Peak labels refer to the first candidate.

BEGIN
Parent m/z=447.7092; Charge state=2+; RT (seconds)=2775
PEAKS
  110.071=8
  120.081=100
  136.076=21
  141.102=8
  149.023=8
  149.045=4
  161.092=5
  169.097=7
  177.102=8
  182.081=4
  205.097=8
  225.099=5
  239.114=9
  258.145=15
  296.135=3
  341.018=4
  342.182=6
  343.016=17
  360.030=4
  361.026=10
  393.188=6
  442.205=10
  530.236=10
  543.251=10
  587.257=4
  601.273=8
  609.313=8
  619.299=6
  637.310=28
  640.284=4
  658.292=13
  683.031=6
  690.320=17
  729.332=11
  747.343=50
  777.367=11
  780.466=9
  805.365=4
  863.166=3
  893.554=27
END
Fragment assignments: 161.092 = y2; 442.205 = y5; 543.251 = y6; 690.320 = y7; 747.343 = y8; 205.097 = b2; 805.365 = b8; 729.332 = y8-H2O; 177.102 = a2; 777.367 = a8; 225.099 = internal-HS; 239.114 = internal-TH; 110.071 = imm. H; 120.081 = imm. F
Candidate sequences:
* FGFTHSGAA: confident
Formula: C41H55N11O12 | Theoretical neutral mass: 893.4032 Da | Precursor error: +0.8 ppm | Share of listed intensity explained: 51% | Bonds covered: 6 of 8 | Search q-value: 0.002 | Protein match: Zinc finger RNA-binding protein (ZFR, Q96KR1) | Observed mass: 893.404 Da | Residues the ladder does not order: H5-G7

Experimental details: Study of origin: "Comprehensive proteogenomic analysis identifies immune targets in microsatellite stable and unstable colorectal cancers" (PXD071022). The sample derives from Homo sapiens. Experimental condition: material: primary tumor tissue (colon); clinical group: colorectal adenocarcinoma; extract: HLA class I peptides (W6/32 immunoprecipitation). The peptides were measured without protease digestion. The spectra were recorded on Orbitrap Ascend.